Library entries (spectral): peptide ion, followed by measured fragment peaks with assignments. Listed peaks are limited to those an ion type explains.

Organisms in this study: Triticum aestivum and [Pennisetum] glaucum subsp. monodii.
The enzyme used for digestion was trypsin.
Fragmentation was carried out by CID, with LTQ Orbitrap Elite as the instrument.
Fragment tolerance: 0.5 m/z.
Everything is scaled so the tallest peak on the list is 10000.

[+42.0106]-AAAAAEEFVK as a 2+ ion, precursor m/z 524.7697
722.47 <10000> y6
793.45 <4753> y7
902.50 <4753> b9
651.42 <4609> y5
256.03 <4460> b3
327.11 <4165> b4
398.19 <2384> b5
468.22 <2024> y9++
184.92 <1898> b2
903.45 <1689> b9 13C
393.19 <1613> y3
803.52 <1360> b8
723.46 <1111> y6 13C
433.09 <944> y8++
228.16 <849> a3 or y2-H2O
656.25 <837> b7
652.50 <829> y5 13C
246.12 <679> y2
785.37 <674> b8-H2O
794.51 <604> y7 13C
804.58 <453> b8 13C
394.22 <354> y3 13C
935.49 <250> y9
Conf.: almost certain

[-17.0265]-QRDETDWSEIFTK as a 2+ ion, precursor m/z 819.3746
728.31 <10000> b6
1130.32 <5869> b9
910.46 <4495> y7
1243.47 <3508> b10
729.21 <2456> b6 13C
1131.38 <2347> b9 13C
1244.46 <2343> b10 13C
911.45 <2048> y7 13C
914.38 <1737> b7
395.17 <1724> y3
983.44 <1201> b8-H2O
746.37 <1136> b12++
508.35 <1135> y4
724.36 <1039> y6
1509.61 <949> y12-NH3
915.50 <831> b7 13C
512.13 <798> b4
892.54 <776> y7-H2O
1491.56 <731> b12
1008.42 <584> y8-NH3
1492.52 <547> b12 13C
711.21 <546> b6-NH3
1372.59 <536> b11-H2O
984.63 <507> b8-H2O 13C
1025.59 <502> y8
613.18 <498> b5
1225.52 <497> b10-H2O
1102.45 <474> a9
Conf.: almost certain